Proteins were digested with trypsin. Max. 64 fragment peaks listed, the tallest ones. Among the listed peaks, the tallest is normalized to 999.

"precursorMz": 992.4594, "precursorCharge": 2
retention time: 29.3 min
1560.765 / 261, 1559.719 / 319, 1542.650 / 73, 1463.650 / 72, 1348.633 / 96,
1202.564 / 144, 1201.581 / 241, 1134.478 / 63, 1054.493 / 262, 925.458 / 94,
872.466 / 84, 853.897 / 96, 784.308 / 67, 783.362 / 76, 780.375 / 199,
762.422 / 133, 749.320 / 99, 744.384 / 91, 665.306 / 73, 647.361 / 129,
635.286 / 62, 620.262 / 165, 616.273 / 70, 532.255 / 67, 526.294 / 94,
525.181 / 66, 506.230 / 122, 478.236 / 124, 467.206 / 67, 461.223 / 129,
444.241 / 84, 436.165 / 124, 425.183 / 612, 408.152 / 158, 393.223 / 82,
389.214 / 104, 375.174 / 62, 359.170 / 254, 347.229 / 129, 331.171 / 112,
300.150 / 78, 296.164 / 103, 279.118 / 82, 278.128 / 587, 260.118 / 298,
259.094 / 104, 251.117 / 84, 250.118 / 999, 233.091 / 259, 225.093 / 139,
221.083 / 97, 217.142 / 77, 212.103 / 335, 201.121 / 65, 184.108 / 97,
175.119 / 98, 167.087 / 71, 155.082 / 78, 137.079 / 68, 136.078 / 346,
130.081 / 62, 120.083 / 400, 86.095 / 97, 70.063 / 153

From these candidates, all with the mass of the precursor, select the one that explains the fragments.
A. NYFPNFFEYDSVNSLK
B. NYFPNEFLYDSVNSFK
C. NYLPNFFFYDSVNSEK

A, namely NYFPNFFEYDSVNSLK. The number of matched b and y ions is 12 for A, 5 for B and 1 for C.

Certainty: 0.99
Fragment matches: 347.23 y3 +SLK, 647.36 y6 +SVN, 762.42 y7 +D, 925.46 y8 +Y, 1054.49 y9 +E, 1201.58 y10 +F, 1348.63 y11 +F, 1559.72 y13 +PN, 780.38 y13^2, 853.90 y14^2 +F, 425.18 b3 +NYF, 783.36 b6 +PNF, 444.24 y4-17, 744.38 y7-18, 1542.65 y13-17, 408.15 b3-17, 250.12 a2, 184.11 PN-28 internal, 201.12 SL internal, 212.10 PN internal, 359.17 FPN internal, 635.29 PNFFE internal, 70.06 imm(P), 86.10 imm(L/I), 120.08 imm(F), 136.08 imm(Y), 1202.56 y10 iso1